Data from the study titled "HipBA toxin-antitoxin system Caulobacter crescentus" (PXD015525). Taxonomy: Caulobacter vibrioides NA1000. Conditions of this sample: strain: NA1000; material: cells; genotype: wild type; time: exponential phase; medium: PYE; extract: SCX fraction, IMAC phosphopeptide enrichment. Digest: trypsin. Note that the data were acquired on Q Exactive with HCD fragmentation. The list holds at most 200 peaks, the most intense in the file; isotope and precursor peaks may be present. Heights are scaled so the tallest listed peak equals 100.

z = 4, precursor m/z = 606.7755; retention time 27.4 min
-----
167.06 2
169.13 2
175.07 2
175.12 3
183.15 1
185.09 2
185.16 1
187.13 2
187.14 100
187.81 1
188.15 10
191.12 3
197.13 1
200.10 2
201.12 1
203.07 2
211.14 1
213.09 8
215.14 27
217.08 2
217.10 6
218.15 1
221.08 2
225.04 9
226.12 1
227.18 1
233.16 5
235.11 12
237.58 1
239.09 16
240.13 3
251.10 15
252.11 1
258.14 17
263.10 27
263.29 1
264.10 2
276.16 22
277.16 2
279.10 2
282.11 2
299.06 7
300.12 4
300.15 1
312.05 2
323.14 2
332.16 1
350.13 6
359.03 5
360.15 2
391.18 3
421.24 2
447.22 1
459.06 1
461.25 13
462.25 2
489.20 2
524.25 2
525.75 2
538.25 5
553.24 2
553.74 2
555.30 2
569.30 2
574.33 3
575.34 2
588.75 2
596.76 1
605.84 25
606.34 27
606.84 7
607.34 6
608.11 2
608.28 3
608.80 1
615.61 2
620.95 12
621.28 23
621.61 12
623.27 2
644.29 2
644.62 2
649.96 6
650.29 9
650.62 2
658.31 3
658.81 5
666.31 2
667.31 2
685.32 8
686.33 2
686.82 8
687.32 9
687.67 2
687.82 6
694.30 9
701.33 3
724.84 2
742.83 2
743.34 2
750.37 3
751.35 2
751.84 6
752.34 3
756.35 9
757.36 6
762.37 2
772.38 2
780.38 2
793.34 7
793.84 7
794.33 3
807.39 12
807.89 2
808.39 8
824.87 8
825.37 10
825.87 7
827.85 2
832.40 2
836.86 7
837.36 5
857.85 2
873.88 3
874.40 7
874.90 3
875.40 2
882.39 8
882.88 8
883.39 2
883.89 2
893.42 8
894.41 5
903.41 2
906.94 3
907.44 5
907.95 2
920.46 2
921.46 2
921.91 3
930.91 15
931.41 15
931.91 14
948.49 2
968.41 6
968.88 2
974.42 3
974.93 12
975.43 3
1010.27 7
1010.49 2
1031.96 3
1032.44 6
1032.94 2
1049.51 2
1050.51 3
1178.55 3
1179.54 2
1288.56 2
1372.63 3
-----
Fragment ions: int DS-CO 175.07; int SP 185.09; a(2) 187.14; a(2)+i 188.15; b(2)-H2O 197.13; int DS 203.07; int PD 213.09; b(2) 215.14; int FD-CO 235.11; y(2)-H2O 258.14; int FD 263.10; int FD+i 264.10; y(2) 276.16; y(2)+i 277.16; int DSP-H2O 282.11; int DSP 300.12; int FDS 350.13; int PDF 360.15; y(3) 391.18; y(7)(2+) 447.22; int PDFE 489.20; y(4) 538.25; y(19)(4+) 553.24; y(16)(3+) 620.95; y(16)(3+)+i 621.28; y(16)(3+)+2i 621.61; y(17)(3+) 649.96; y(17)(3+)+i 650.29; y(17)(3+)+2i 650.62; y(11)(2+) 658.31; y(5) 685.32; y(5)+i 686.33; y(12)(2+) 686.82; y(12)(2+)+i 687.32; y(12)(2+)+2i 687.82; y(13)-NH3(2+) 742.83; y(13)-NH3(2+)+i 743.34; y(13)(2+) 751.35; y(6) 756.35; y(14)(2+) 824.87; y(14)(2+)+i 825.37; y(14)(2+)+2i 825.87; y(15)-NH3(2+) 873.88; y(15)(2+) 882.39; y(15)(2+)+i 882.88; y(15)(2+)+2i 883.39; y(15)(2+)+3i 883.89; y(7) 893.42; y(7)+i 894.41; y(16)-H2O(2+) 921.91; y(16)(2+) 930.91; y(16)(2+)+i 931.41; y(16)(2+)+2i 931.91; y(17)(2+) 974.42; y(18)(2+) 1031.96; y(9) 1049.51; y(9)+i 1050.51; y(10) 1178.55; y(10)+i 1179.54; y(12) 1372.63
Best match: TLFDSPDFEGHEGVHAFFDEK
Conf.: firm, 99%
Modifications: none
Formula: C111H150N26O36
Bonds covered: 17 of 20
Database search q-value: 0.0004
Source protein: Glutamate dehydrogenase/leucine dehydrogenase (CCNA_02164, A0A0H3CBC2)
Location: 2-22
Order not fixed by the main ion series: T1-L2, G13-V14, E20-K21